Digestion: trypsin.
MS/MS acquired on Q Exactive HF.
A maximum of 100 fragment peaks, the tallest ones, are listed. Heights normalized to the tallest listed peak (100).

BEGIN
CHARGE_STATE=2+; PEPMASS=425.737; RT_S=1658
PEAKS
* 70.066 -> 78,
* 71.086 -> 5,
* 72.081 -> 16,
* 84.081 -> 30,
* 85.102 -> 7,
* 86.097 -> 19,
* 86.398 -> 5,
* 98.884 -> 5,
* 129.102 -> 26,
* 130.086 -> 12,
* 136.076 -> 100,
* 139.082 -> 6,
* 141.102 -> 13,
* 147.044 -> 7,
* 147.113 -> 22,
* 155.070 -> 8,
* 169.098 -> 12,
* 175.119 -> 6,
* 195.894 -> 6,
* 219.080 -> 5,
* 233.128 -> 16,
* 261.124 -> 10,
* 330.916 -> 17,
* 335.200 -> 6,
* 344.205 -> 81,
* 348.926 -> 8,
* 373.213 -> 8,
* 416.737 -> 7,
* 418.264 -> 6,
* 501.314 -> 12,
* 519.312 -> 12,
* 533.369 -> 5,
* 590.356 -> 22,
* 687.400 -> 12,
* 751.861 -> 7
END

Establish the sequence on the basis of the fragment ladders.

The precursor appears at m/z 425.737 with charge 2+; its neutral mass is 849.459 Da.

y series read C-terminus first; origin at water plus a proton (19.018):
y1 147.113: +128.095 = K
y(n) 418.264: +271.151 = a gap of unknown composition
y(n) 519.312: +101.048 = T
y(n) 590.356: +71.044 = A
y(n) 687.400: +97.044 = P
Spacing between the final y ion and MH+: 163.07 = Y

From these steps alone: YPAT{271.151}K.

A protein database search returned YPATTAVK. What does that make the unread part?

271.151 = TAV (calculated 271.153)
Its calculated mass is 849.460 Da, and the precursor gives 849.459.

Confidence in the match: near certain, 99%
Peaks accounted for: 70.07 is Imm-P | 72.08 is Imm-V | 84.08 is Imm-K-NH3 | 129.10 is y1-H2O | 130.09 is y1-NH3 | 136.08 is Imm-Y | 141.10 is int PA-CO | 147.11 is y1 | 169.10 is int PA | 233.13 is a2 | 261.12 is b2 | 335.20 is y7-H2O++ | 344.21 is y7++ | 416.74 is p-H2O++ | 418.26 is y4 | 519.31 is y5 | 590.36 is y6 | 687.40 is y7